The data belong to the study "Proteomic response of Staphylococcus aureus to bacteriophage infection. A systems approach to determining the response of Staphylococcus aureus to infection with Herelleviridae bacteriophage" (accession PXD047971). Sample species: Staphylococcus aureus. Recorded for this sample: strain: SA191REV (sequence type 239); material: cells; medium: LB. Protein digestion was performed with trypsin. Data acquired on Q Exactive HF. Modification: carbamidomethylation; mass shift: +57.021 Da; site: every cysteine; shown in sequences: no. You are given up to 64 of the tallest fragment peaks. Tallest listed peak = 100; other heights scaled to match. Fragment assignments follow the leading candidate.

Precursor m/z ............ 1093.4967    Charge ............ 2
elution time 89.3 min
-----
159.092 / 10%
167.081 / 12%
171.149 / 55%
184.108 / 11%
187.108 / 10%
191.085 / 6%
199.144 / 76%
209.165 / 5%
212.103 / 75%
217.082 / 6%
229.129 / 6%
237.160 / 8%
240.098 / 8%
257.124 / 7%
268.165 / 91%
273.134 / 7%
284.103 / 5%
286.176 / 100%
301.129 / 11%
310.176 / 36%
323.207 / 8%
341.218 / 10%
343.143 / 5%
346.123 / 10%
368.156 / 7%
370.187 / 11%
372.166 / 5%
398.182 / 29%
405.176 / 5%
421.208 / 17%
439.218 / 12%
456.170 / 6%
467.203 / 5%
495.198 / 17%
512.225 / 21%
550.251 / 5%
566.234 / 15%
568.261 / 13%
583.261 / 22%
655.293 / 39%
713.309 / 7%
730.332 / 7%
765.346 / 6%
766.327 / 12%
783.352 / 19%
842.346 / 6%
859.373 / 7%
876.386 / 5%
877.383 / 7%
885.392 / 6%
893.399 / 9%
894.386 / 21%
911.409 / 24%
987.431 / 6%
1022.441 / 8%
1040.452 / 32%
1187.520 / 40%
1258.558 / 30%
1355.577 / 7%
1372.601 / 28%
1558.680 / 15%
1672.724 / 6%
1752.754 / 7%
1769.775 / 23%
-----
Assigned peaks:
310.18,y2 +YK
439.22,y3 +E
568.26,y4 +E
655.29,y5 +S
783.35,y6 +Q
911.41,y7 +Q
1040.45,y8 +E
1187.52,y9 +F
1258.56,y10 +A
1372.60,y11 +N
1558.68,y12 +W
1672.72,y13 +N
1769.78,y14 +P
885.39,y14²⁺
199.14,b2 +VV
286.18,b3 +S
421.21,y3-H2O
550.25,y4-H2O
765.35,y6-H2O
766.33,y6-NH3
893.40,y7-H2O
894.39,y7-NH3
1022.44,y8-H2O
1355.58,y11-NH3
1752.75,y14-NH3
876.39,y14-H2O²⁺
268.17,b3-H2O
171.15,a2
184.11,internal PN-CO
187.11,internal VS
212.10,internal PN
217.08,internal SE
229.13,internal QQ-CO
257.12,internal QQ
273.13,internal NW-CO
301.13,internal NW
343.14,internal MPN
346.12,internal SEE
372.17,internal WNA
398.18,internal PNW
405.18,internal FEQ
512.23,internal PNWN
583.26,internal PNWNA
730.33,internal PNWNAF
159.09,Imm-W
Candidate peptides: {"VVSMPNWNAFEQQSEEYK": 0.99}
Modifications: none
Formula: C97H140N24O32S
Theoretical neutral mass: 2184.9786 Da
Precursor mass error: +0.1 ppm
Intensity explained: 86%
Protein: Transketolase (tkt, P66962)
Species: Staphylococcus aureus